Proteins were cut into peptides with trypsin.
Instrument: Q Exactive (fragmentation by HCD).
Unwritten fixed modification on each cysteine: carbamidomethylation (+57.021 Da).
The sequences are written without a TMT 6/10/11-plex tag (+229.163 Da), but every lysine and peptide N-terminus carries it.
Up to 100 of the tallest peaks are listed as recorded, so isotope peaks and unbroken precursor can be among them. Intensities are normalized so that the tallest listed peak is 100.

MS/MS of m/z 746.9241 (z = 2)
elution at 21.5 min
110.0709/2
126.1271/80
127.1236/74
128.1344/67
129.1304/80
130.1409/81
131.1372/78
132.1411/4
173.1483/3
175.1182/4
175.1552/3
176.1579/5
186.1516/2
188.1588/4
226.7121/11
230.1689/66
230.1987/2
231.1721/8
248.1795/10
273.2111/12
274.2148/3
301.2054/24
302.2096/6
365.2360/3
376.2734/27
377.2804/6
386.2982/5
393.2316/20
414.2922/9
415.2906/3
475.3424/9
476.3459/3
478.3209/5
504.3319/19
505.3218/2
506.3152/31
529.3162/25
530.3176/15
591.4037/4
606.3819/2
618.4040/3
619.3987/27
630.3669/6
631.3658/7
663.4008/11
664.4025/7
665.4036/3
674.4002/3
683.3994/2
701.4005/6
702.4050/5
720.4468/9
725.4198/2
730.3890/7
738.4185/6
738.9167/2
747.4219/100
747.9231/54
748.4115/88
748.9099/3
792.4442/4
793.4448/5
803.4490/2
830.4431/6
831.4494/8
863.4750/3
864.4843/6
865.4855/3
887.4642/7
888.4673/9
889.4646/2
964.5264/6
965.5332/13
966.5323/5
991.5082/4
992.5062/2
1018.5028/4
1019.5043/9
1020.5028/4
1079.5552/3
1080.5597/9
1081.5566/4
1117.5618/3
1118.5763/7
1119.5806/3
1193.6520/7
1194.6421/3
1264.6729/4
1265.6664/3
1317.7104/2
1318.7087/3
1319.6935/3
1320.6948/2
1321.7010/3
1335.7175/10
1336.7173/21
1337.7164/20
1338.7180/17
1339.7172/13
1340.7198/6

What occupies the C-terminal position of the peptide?
That is lysine (K).

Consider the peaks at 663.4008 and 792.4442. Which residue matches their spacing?
The two peaks differ by 129.0434; this matches glutamate (E), residue mass 129.0426.

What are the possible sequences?
AIDTAEGMVK (0.99)

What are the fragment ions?
130.14 [reporter], 126.13 [reporter], 129.13 [reporter], 131.14 [reporter], 127.12 [reporter], 128.13 [reporter], 230.17 [cleaved tag], 376.27 [y1], 529.32 [b3], 301.21 [b1], 530.32 [b3 isotope], 273.21 [a1], 663.40 [y4], 475.34 [y2], 414.29 [b2], 231.17 [cleaved tag isotope], 664.40 [y4 isotope], 887.46 [b7], 377.28 [y1 isotope], 701.40 [b5], 964.53 [y7], 302.21 [b1 isotope], 830.44 [b6], 630.37 [b4], 386.30 [a2], 702.41 [b5 isotope], 132.14 [reporter isotope], 1018.50 [b8], 792.44 [y5], 415.29 [b2 isotope], 1079.56 [y8], 665.40 [y4 2nd isotope], 476.35 [y2 isotope], 863.48 [y6], 274.21 [a1 isotope], 1117.56 [b9], 606.38 [y3]

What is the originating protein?
Dihydrolipoyl dehydrogenase 2, mitochondrial (LPD2, Q9M5K2), residues 430 to 439; it is shared, with other genes numbering 1.

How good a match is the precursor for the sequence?
Calculation gives m/z 746.9259, hence an error of -2.4 ppm.

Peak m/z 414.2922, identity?
The ion b2 gives the peak at m/z 414.2922; it corresponds to the first 2 residues (AI), charge 1+.

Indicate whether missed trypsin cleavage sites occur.
It has none.